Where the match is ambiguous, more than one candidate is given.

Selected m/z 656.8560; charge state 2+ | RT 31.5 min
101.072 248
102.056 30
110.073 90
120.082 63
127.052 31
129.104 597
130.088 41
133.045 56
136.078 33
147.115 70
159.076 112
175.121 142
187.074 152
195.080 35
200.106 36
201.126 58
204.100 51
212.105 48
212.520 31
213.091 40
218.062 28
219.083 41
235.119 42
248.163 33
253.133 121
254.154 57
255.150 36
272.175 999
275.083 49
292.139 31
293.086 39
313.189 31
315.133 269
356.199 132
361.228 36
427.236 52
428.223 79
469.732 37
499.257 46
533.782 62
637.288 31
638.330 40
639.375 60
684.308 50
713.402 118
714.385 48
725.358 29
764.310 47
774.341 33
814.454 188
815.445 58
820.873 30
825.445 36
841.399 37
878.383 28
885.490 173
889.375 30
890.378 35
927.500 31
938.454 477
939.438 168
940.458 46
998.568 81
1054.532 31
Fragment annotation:
ion	m/z
y1 +R	175.121
y2 +P	272.175
y7	713.402
y8 +T	814.454
y9 +A	885.490
y10 +L	998.568
b2 +DA	187.074
b3 +Q	315.133
b4 +L	428.223
b5 +A	499.257
y2-17	255.150
a2	159.076
int. AQL	313.189
imm Q	101.072
Peptide call: DAQLATGGIVDPR
Confidence in the match: 0.99
Mods: none
Formula: C55H93N17O20
Calculated mass: 1311.6783 Da
Mass error: +14.6 ppm
Explained intensity: 44%
Cleavages seen: 7 of 12
Protein's organism: Homo sapiens

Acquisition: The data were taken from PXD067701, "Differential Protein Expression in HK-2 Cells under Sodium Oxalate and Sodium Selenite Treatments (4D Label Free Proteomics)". The biological material was derived from Homo sapiens. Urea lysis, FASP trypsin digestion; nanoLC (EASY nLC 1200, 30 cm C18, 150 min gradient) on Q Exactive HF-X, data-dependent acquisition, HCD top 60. Recorded for this sample: strain: HK-2; material: cells. Digestion enzyme: trypsin. Note that fragmentation was by HCD.